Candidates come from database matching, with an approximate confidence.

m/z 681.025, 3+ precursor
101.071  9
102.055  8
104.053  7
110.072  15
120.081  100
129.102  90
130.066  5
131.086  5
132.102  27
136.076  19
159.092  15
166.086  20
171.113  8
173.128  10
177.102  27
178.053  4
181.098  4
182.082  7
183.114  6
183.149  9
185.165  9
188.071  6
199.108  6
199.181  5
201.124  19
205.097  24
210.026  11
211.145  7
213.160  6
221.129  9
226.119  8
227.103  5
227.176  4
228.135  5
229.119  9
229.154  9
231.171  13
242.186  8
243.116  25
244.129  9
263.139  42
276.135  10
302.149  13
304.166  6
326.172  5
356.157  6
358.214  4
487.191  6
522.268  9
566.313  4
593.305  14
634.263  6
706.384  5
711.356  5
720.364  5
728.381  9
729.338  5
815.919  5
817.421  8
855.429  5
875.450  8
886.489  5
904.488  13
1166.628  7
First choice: LKPSGNMFPTIGDVHLAPF (90%)
PTMs: none
Theoretical neutral mass: 2040.0503 Da
Matched intensity: 30%
Bonds covered: 6 of 18
Observed mass: 2040.053 Da
Order taken from the database: L1-K2, P3-M7, P9-I11, G12-A17
What each peak is: 104.053 = imm M | 110.072 = imm H | 120.081 = imm F | 166.086 = y1 | 242.186 = b2 | 263.139 = y2 | 356.157 = PSGN internal | 634.263 = PSGNMF internal | 711.356 = b7-NH3 | 720.364 = b14-H2O^2+ | 728.381 = b7 | 855.429 = y8 | 875.450 = b8 | 1166.628 = y11

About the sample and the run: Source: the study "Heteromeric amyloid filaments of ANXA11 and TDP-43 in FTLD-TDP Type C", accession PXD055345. Taxonomy: Homo sapiens. The sample: material: prefrontal cortex, sarkosyl-insoluble filament extract; clinical group: FTLD-TDP type C; extract: sarkosyl-insoluble, chymotrypsin digest; fraction: 3. The sample was digested using chymotrypsin. The instrument in this experiment was Q Exactive Plus; ions were fragmented by HCD.